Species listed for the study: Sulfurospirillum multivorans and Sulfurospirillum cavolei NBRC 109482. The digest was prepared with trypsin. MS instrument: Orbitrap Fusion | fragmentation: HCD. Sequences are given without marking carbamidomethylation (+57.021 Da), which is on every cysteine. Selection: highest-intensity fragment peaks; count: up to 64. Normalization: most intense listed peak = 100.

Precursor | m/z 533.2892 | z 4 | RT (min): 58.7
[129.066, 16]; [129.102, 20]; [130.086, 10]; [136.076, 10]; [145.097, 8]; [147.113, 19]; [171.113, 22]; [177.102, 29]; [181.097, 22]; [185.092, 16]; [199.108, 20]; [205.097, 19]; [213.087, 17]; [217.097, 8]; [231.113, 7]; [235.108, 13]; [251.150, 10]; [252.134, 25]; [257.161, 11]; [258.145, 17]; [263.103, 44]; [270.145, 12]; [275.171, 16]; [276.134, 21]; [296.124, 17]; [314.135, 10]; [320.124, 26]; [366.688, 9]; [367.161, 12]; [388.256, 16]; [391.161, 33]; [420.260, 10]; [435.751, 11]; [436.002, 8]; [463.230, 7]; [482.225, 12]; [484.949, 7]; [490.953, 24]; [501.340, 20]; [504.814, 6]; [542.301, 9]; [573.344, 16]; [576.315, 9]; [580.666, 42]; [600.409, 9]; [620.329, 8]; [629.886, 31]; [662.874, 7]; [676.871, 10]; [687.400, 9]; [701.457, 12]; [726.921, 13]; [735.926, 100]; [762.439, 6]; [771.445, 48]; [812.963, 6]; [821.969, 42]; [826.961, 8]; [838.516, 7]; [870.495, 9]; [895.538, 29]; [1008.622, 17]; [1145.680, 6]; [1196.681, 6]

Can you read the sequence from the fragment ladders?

The uncharged mass of the precursor at m/z 533.2892 (4+) is 2129.128 Da.

y ions, from the C-terminus, starting at water plus a proton (19.018):
y1 147.113: +128.095 = K
y2 275.171: +128.058 = Q
y3 388.256: +113.085 = L/I
y4 501.340: +113.084 = L/I
y5 600.409: +99.069 = V
y6 701.457: +101.048 = T
y7 838.516: +137.059 = H
y8 895.538: +57.022 = G
y9 1008.622: +113.084 = L/I
y10 1145.680: +137.058 = H
Gap from the last y ion to MH+: 984.45 = a gap of unknown composition

b series, N-terminal residue first, counted from a proton (1.007):
b? 129.066: +128.059 = a gap, perhaps Q, or A + G
b? 276.134: +147.068 = F
b? 391.161: +115.027 = D

The complement of y 1145.680 lies 594.30 from b 391.161: a gap of unknown composition

Putting the steps together: <gap 128.059>FD<gap 594.30>HLGHTVLLQK. This is not a full sequence. I and L are not distinguished.

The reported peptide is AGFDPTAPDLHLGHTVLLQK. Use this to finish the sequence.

128.059 Da is AG, whose residues add up to 128.059.
594.30 Da is PTAPDL, whose residues add up to 594.301.
Peptide mass: 2129.127 Da (calculated).

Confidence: 0.99
Fragment assignments:
735.926 → y(13)++
771.445 → y(14)++
263.103 → int. FD
821.969 → y(15)++
580.666 → y(16)+++
391.161 → b(4)+
629.886 → y(11)++
895.538 → y(8)+
177.102 → int. GF-CO
320.124 → int. GFD
252.134 → int. PTA-H2O
490.953 → y(13)+++
181.097 → int. PT-H2O
171.113 → int. LG
276.134 → b(3)+
129.102 → y(1)-H2O+
501.340 → y(4)+
199.108 → int. PT
147.113 → y(1)+
205.097 → int. GF
296.124 → int. DPT-H2O
258.145 → y(2)-NH3+
1008.622 → y(9)+
213.087 → int. DP
275.171 → y(2)+
185.092 → int. DP-CO
129.066 → b(2)+
573.344 → y(10)++
388.256 → y(3)+
235.108 → int. FD-CO
726.921 → y(13)-H2O++
270.145 → int. PTA
482.225 → int. PTAPD
701.457 → y(6)+
257.161 → y(2)-H2O+
251.150 → int. LH
314.135 → int. DPT
130.086 → y(1)-NH3+
420.260 → y(11)+++
687.400 → y(12)++
600.409 → y(5)+
870.495 → y(16)++
576.315 → int. PDLHL
463.230 → int. PDLH
838.516 → y(7)+
812.963 → y(15)-H2O++
1145.680 → y(10)+
504.814 → y(9)++
762.439 → y(14)-H2O++